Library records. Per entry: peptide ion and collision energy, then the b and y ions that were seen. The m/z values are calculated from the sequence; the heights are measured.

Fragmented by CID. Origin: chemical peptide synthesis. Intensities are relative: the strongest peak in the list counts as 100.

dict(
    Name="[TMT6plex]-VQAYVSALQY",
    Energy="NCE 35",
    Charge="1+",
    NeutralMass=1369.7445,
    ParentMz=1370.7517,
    peakList=[(1061.619, 100, "b8"), (1189.678, 90, "b9"), (790.466, 59, "b5"), (948.535, 58, "b7"), (691.398, 45, "b4"), (877.498, 40, "b6"), (528.334, 17, "b3"), (457.297, 12, "b2"), (1042.520, 1, "y9")]
)

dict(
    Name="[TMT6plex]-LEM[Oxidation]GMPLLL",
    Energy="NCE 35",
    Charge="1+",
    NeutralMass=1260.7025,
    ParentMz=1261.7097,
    peakList=[(1130.615, 100, "b8"), (807.394, 97, "b5"), (1017.531, 53, "b7"), (472.297, 17, "b2"), (676.354, 16, "b4"), (619.332, 7, "b3"), (904.447, 4, "b6"), (455.323, 3, "y4"), (919.463, 2, "y8")]
)

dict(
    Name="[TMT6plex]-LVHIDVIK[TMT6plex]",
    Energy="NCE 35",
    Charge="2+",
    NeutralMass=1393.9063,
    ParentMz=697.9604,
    peakList=[(588.428, 100, "y3"), (953.598, 93, "y6"), (807.493, 89, "b5"), (579.382, 73, "b3"), (442.323, 64, "b2"), (376.276, 57, "y1"), (343.254, 56, "b1"), (816.539, 53, "y5"), (1052.667, 42, "y7"), (489.360, 36, "y2"), (1019.645, 34, "b7"), (703.455, 32, "y4"), (906.561, 26, "b6"), (477.303, 9, "y6^2+"), (404.250, 4, "b5^2+"), (526.837, 4, "y7^2+"), (453.784, 2, "b6^2+")]
)

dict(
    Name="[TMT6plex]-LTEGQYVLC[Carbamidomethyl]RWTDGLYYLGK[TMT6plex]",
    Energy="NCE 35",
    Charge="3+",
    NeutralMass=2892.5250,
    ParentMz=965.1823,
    peakList=[(926.467, 100, "b13^2+"), (1042.613, 71, "y7"), (921.488, 29, "b6"), (937.495, 23, "y13^2+"), (376.276, 12, "y1"), (1093.051, 12, "b16^2+"), (709.445, 10, "y4"), (872.508, 10, "y5"), (1174.583, 10, "b17^2+"), (725.390, 9, "b10^2+"), (1011.519, 9, "b15^2+"), (1161.101, 9, "y17^2+"), (1276.146, 9, "y19^2+"), (818.429, 8, "b11^2+"), (1258.688, 8, "y9"), (343.254, 7, "b1"), (433.297, 7, "y2"), (546.381, 6, "y3"), (868.953, 6, "b12^2+"), (880.953, 6, "y12^2+"), (1259.635, 6, "b19^2+"), (573.345, 5, "b3"), (800.938, 5, "y11^2+"), (1020.556, 5, "b7"), (1068.561, 5, "y15^2+"), (1133.640, 5, "b8"), (1157.640, 5, "y8"), (444.302, 4, "b2"), (758.425, 4, "b5"), (1225.622, 4, "y18^2+"), (1293.671, 4, "b9"), (722.887, 3, "y10^2+"), (985.592, 3, "y6"), (987.029, 3, "y14^2+"), (1132.590, 3, "y16^2+"), (1444.767, 3, "y10"), (1851.926, 3, "b13"), (629.848, 2, "y9^2+"), (630.366, 2, "b4"), (1231.125, 2, "b18^2+"), (579.324, 1, "y8^2+"), (1600.869, 1, "y11")]
)

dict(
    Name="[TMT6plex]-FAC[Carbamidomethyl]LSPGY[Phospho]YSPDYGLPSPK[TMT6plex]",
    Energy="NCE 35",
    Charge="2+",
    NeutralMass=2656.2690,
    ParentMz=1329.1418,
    peakList=[(1289.694, 100, "y10"), (657.413, 55, "y4"), (990.582, 46, "y7"), (808.422, 41, "b5"), (1667.701, 29, "b12"), (1202.662, 27, "y9"), (473.328, 26, "y2"), (1849.861, 24, "y14"), (827.519, 18, "y6"), (721.390, 17, "b4"), (1368.590, 13, "b9"), (608.306, 9, "b3"), (1105.609, 9, "y8"), (1752.808, 9, "y13"), (1830.765, 9, "b13"), (770.497, 8, "y5"), (905.475, 8, "b6"), (1205.526, 8, "b8"), (1452.757, 7, "y11"), (1455.622, 7, "b10"), (448.276, 6, "b2"), (968.950, 6, "y15^2+"), (1141.026, 6, "y18^2+"), (560.361, 5, "y3"), (962.497, 5, "b7"), (376.276, 4, "y1"), (925.434, 4, "y14^2+"), (1025.492, 4, "y16^2+"), (1695.787, 4, "y12"), (1887.786, 4, "b14"), (377.239, 3, "b1"), (1552.674, 3, "b11"), (1936.893, 3, "y15"), (726.882, 2, "y11^2+"), (645.351, 1, "y10^2+")]
)

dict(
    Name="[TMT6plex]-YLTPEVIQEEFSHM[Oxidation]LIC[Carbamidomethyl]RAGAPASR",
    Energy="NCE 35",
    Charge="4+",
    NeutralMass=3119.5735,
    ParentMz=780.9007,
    peakList=[(932.529, 100, "b6"), (763.381, 89, "y20^3+"), (974.462, 89, "y17^2+"), (833.461, 78, "b5"), (771.885, 72, "y14^2+"), (728.369, 67, "y13^2+"), (1038.491, 67, "y18^2+"), (845.419, 61, "y15^2+"), (909.941, 61, "y16^2+"), (659.840, 56, "y12^2+"), (975.479, 50, "b14^2+"), (607.365, 44, "b3"), (1045.613, 44, "b7"), (692.663, 33, "y18^3+"), (1095.033, 33, "y19^2+"), (872.428, 28, "y23^3+"), (730.358, 22, "y19^3+"), (831.422, 22, "b18^3+"), (901.962, 22, "b13^2+"), (982.828, 22, "b24^3+"), (506.318, 17, "b2"), (649.977, 17, "y17^3+"), (704.418, 17, "b4"), (806.395, 17, "y21^3+"), (838.746, 17, "y22^3+"), (855.101, 17, "b19^3+"), (930.138, 17, "b22^3+"), (1032.021, 17, "b15^2+"), (473.238, 11, "y9^2+"), (485.915, 11, "y13^3+"), (529.780, 11, "y10^2+"), (558.299, 11, "y6"), (586.322, 11, "y11^2+"), (629.337, 11, "y7"), (1144.567, 11, "y20^2+"), (1173.672, 11, "b8"), (393.234, 6, "b1"), (430.241, 6, "y4"), (563.949, 6, "y15^3+"), (897.787, 6, "b21^3+"), (945.468, 6, "y9"), (1088.563, 6, "b16^2+"), (1168.579, 6, "b17^2+")]
)

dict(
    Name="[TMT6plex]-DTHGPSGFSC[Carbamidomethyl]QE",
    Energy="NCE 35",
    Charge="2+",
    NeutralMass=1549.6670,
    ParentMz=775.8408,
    peakList=[(702.314, 100, "b11^2+"), (583.304, 81, "b3"), (968.378, 71, "y9"), (1028.500, 60, "b8"), (640.325, 38, "b4"), (1206.484, 36, "y11"), (345.197, 32, "b1"), (911.356, 30, "y8"), (514.754, 28, "b8^2+"), (638.285, 18, "b10^2+"), (558.270, 16, "b9^2+"), (881.431, 16, "b7"), (446.245, 14, "b2"), (824.410, 13, "b6"), (436.150, 11, "y3"), (523.182, 11, "y4"), (1115.532, 11, "b9"), (727.272, 10, "y6"), (441.219, 7, "b7^2+"), (1105.437, 7, "y10"), (276.119, 6, "y2"), (670.250, 5, "y5"), (737.378, 4, "b5"), (1275.562, 4, "b10"), (412.709, 3, "b6^2+"), (814.304, 2, "y7")]
)

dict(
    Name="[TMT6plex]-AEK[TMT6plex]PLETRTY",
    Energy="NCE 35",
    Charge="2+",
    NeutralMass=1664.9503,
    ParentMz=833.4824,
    peakList=[(1126.687, 100, "b6"), (540.278, 93, "y4"), (692.422, 44, "b8^2+"), (787.508, 44, "b3"), (879.457, 40, "y7"), (618.861, 33, "y8^2+"), (1236.715, 23, "y8"), (742.945, 19, "b9^2+"), (430.250, 18, "b2"), (683.382, 18, "y9^2+"), (563.847, 13, "b6^2+"), (997.645, 12, "b5"), (1365.758, 9, "y9"), (669.320, 8, "y5"), (301.207, 6, "b1"), (614.371, 6, "b7^2+"), (499.326, 3, "b5^2+"), (782.404, 3, "y6"), (1227.735, 3, "b7"), (439.230, 2, "y3"), (884.561, 1, "b4")]
)

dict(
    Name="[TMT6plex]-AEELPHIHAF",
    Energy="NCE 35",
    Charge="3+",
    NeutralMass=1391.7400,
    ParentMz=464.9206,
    peakList=[(578.819, 100, "b8^2+"), (559.292, 67, "b3"), (361.193, 53, "y6^2+"), (614.338, 47, "b9^2+"), (482.256, 42, "y8^2+"), (453.748, 40, "b6^2+"), (672.377, 40, "b4"), (166.086, 29, "y1"), (417.735, 27, "y7^2+"), (721.378, 27, "y6"), (510.290, 24, "b7^2+"), (624.325, 24, "y5"), (237.123, 18, "y2"), (430.250, 18, "b2"), (312.666, 16, "y5^2+"), (487.266, 11, "y4"), (1019.572, 7, "b7"), (301.207, 4, "b1"), (374.182, 4, "y3"), (546.777, 4, "y9^2+")]
)

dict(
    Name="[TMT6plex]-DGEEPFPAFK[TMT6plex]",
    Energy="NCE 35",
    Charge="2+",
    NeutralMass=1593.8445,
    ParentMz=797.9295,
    peakList=[(935.555, 100, "y6"), (691.434, 79, "y4"), (660.304, 74, "b4"), (531.261, 42, "b3"), (904.425, 37, "b6"), (523.344, 19, "y2"), (1250.662, 19, "y9"), (1064.598, 15, "y7"), (376.276, 14, "y1"), (1072.515, 13, "b8"), (345.197, 12, "b1"), (1219.583, 11, "b9"), (757.357, 9, "b5"), (838.502, 8, "y5"), (402.219, 4, "b2"), (594.381, 4, "y3"), (1001.478, 2, "b7"), (1193.640, 2, "y8")]
)

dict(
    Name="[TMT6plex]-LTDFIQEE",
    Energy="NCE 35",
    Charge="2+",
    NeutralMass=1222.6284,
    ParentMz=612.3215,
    peakList=[(947.540, 100, "b6"), (819.481, 91, "b5"), (405.162, 31, "y3"), (277.103, 26, "y2"), (706.397, 19, "b4"), (1076.583, 17, "b7"), (518.246, 7, "y4"), (559.329, 6, "b3"), (444.302, 4, "b2"), (343.254, 2, "b1"), (665.314, 2, "y5"), (881.389, 2, "y7")]
)

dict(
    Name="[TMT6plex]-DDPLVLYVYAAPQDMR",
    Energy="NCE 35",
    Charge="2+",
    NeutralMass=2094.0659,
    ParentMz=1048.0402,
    peakList=[(1635.856, 100, "y14"), (460.224, 75, "b2"), (882.513, 35, "b6"), (670.361, 33, "b4"), (1326.651, 33, "y11"), (769.429, 30, "b5"), (1213.567, 29, "y10"), (951.435, 28, "y8"), (1144.645, 28, "b8"), (345.197, 24, "b1"), (1789.921, 22, "b14"), (646.298, 19, "y5"), (1449.783, 19, "b11"), (1378.746, 18, "b10"), (1425.719, 16, "y12"), (717.335, 14, "y6"), (788.372, 11, "y7"), (1307.708, 11, "b9"), (1920.961, 11, "b15"), (1750.883, 9, "y15"), (306.159, 8, "y2"), (875.945, 5, "y15^2+"), (476.221, 3, "y8^2+"), (1546.835, 3, "b12"), (549.245, 2, "y4"), (818.432, 2, "y14^2+"), (1674.894, 2, "b13"), (1538.804, 1, "y13")]
)